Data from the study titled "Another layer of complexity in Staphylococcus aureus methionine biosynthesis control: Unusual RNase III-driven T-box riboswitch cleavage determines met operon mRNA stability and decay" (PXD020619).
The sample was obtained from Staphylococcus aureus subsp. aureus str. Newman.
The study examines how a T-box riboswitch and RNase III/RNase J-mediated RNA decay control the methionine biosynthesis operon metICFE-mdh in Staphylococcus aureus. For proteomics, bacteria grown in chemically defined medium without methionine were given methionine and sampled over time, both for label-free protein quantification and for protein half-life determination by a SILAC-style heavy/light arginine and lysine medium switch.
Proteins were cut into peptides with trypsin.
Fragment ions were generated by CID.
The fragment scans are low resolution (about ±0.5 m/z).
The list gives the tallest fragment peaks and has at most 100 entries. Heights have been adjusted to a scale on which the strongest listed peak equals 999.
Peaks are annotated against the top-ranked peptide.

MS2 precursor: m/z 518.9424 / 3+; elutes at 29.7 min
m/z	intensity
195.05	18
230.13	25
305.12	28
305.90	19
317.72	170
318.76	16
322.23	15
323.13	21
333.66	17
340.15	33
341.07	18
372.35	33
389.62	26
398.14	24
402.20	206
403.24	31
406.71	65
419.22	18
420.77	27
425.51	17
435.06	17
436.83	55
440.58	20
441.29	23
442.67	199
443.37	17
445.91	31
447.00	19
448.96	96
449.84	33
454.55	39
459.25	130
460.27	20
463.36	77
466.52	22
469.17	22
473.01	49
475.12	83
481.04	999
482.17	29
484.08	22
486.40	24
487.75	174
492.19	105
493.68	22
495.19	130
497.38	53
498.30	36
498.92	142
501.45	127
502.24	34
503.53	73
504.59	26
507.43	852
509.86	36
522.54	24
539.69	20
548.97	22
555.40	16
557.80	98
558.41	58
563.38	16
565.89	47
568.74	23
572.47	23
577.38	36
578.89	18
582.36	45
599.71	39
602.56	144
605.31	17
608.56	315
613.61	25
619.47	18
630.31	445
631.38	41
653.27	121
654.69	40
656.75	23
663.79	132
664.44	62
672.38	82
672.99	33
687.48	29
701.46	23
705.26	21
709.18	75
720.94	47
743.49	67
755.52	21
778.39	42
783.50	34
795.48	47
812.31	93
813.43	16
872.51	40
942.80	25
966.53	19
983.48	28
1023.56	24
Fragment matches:
305.12,y3 +ASK
402.20,y4 +P
630.31,y6 +DI
743.49,y7 +I
872.51,y8 +E
436.83,y8^2
557.80,y10^2 +GK[+57.0215]
608.56,y11^2 +T
672.38,y12^2 +Q
448.96,y12^3
720.94,y13^2 +P
481.04,y13^3
340.15,b3 +NPQ
441.29,b4 +T
812.31,b7 +GK[+57.0215]E
475.12,y13-H2O^3
663.79,y12-NH3^2 or y12-H2O^2
403.24,y4 iso1
631.38,y6 iso1
813.43,b7 iso1
Proposed sequence: NPQTGK[+57.0215]EIDIPASK, probability 65%
Precursor neutral mass: 1553.805 Da